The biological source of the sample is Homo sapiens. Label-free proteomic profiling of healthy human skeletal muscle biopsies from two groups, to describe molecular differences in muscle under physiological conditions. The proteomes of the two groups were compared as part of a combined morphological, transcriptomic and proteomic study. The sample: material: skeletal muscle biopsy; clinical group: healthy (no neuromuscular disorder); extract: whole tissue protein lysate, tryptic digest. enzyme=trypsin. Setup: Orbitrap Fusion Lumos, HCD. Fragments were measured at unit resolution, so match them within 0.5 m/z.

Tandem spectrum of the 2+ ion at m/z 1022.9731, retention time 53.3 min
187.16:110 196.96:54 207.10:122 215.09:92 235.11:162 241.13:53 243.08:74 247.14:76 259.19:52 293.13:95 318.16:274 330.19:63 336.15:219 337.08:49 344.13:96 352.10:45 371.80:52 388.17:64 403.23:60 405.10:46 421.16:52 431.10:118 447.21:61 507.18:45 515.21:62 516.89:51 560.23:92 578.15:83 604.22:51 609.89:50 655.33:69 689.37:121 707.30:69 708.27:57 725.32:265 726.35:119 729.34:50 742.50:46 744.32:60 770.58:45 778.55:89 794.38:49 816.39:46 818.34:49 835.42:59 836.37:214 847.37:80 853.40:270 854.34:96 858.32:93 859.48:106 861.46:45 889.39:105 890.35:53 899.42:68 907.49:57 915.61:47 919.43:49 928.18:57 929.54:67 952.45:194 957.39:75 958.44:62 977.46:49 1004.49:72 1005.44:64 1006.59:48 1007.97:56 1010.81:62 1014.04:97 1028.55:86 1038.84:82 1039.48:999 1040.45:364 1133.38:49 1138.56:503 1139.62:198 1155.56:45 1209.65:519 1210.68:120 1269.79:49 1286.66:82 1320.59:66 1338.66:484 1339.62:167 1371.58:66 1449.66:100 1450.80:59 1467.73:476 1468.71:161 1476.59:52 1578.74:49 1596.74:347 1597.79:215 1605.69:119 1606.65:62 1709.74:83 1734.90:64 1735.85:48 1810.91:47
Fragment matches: 725.32 = y5, 853.40 = y6, 952.45 = y7, 1039.48 = y8, 1138.56 = y9, 1209.65 = y10, 1338.66 = y11, 1467.73 = y12, 1596.74 = y13, 1709.74 = y14, 1810.91 = y15, 235.11 = b2, 336.15 = b3, 578.15 = b5, 836.37 = b7, 907.49 = b8, 1605.69 = b14, 1734.90 = b15, 293.13 = y2-H2O, 835.42 = y6-H2O, 1449.66 = y12-H2O, 1578.74 = y13-H2O, 318.16 = b3-H2O, 431.10 = b4-H2O, 560.23 = b5-H2O, 689.37 = b6-H2O, 818.34 = b7-H2O, 889.39 = b8-H2O, 207.10 = a2, 421.16 = a4, 1014.04 = parent-H2O(2+), 726.35 = y5 13C, 854.34 = y6 13C, 890.35 = b8-H2O 13C, 1040.45 = y8 13C, 1139.62 = y9 13C, 1210.68 = y10 13C, 1339.62 = y11 13C, 1450.80 = y12-H2O 13C, 1468.71 = y12 13C, 1597.79 = y13 13C, 1606.65 = b14 13C, 1735.85 = b15 13C
Likeliest peptide: AYTLEEEAVSVQREEEY
P(correct): 0.99
Elemental formula: C88H133N21O35; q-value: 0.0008; From protein: Titin (TTN, Q8WZ42); Residues whose order the peaks leave open: A1-Y2, R13-E14, E16-Y17